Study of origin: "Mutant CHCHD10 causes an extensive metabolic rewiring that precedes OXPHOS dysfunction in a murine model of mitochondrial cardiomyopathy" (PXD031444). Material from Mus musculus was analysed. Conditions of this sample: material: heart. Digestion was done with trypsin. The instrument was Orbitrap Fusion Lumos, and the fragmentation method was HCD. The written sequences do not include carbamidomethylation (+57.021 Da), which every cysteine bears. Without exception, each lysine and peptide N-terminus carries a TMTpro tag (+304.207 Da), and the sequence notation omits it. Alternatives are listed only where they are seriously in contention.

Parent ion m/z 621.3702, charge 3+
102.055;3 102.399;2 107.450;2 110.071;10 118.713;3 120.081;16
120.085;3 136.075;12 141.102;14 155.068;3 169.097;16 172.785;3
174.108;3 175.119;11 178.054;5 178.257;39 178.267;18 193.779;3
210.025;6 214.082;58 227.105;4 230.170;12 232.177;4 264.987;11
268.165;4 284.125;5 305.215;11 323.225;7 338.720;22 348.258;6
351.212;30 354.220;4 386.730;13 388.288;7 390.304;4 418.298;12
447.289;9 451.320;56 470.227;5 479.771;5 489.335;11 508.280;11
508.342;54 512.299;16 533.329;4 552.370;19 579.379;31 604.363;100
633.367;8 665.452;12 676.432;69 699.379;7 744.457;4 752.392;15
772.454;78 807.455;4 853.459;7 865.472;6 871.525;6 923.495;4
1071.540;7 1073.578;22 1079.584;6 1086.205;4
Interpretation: LADPAVSDLPAGK
Estimated probability: 99%
Molecular formula: C71[13C]14H142N16[15N]4O25; Calculated monoisotopic mass: 1861.0806 Da; Error: +4.4 ppm; Residues the ladder does not order: P4-A5, S7-D8
Fragment matches: y1+ (451.32), y2+ (508.34), y3+ (579.38), y4+ (676.43), y4++ (338.72), b1+ (418.30), b2+ (489.34), b3+ (604.36), b5+ (772.45), b6+ (871.53), b8+ (1073.58), a1+ (390.30), a5+ (744.46), int PA-CO (141.10), int PA (169.10), int PAV (268.17), int ADP (284.13), int PAVSD (470.23), intact tag (305.22)